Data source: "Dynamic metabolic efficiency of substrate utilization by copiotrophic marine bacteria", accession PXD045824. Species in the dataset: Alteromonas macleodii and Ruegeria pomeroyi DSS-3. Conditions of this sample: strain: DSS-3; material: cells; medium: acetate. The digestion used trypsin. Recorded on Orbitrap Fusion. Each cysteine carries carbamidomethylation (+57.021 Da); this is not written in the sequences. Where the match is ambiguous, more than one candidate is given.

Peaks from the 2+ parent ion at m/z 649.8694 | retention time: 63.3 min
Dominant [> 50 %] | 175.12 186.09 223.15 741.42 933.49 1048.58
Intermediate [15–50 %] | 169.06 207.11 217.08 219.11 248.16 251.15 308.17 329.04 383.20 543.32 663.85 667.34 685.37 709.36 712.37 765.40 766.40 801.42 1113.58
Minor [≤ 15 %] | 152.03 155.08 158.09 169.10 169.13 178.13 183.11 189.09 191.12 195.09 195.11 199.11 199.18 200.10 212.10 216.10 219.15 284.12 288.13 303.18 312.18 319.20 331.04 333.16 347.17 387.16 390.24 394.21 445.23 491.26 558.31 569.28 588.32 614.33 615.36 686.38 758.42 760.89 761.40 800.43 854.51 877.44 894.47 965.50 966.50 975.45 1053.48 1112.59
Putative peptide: HIGHIPIVEAGR
Conf.: 99%
PTMs: none | Molecular formula: C58H95N19O15 | Calculated mass: 1297.7255 Da | Mass error: -1.0 ppm | Matched intensity: 29% | Protein match: Nucleotidyltransferase/CBS/cyclic nucleotide-binding domain protein (SPO1809, Q5LSF9) | Position in protein: 236-247 | Protein's organism: Ruegeria pomeroyi | Residues the ladder does not order: H1-I2, P6-E9, A10-G11
Peak assignments: {"y1": 175.12, "y3": 303.18, "y7": 741.42, "y8": 854.51, "y10": 1048.58, "b2": 251.15, "b3": 308.17, "b4": 445.23, "b5": 558.31, "y1-NH3": 158.09, "a2": 223.15}
Apparently also in the isolation window: GQFAQVNYAATK/2 at m/z 649.33, with b2 186.09, y2 248.16, y3 319.20, b3 333.16, y4 390.24, y6 667.34, y7 766.40, y8 894.47